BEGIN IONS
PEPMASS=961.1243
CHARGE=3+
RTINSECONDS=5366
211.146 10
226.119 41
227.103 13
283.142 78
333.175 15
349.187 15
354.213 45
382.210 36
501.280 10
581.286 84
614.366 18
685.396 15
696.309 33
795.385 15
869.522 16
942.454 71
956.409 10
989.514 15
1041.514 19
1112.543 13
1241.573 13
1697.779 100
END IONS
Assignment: GPQVFSGYYGKPEETEAVFVDGWYR
Chance of being right: 90%
Not ruled out: none in contention
PTMs: none
Chemical formula: C135H185N31O40
Calculated monoisotopic mass: 2880.3395 Da
Explained intensity: 84%
Observed mass: 2880.351 Da
Order taken from the database: G1-Q3, F5-K11, P12-T15, G22-R25
Fragment matches:
226.119: internal PQ
227.103: internal PE
283.142: b3
349.187: internal YGK
354.213: a4
382.210: b4
581.286: y4
696.309: y5
795.385: y6
942.454: y7
1041.514: y8
1112.543: y9
1241.573: y10
1697.779: y14

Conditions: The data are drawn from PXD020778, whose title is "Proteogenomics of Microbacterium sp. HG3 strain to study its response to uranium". Sample organism: Microbacterium sp. The sample: strain: HG3. Cleavage enzyme: trypsin. Data acquired on Q Exactive HF.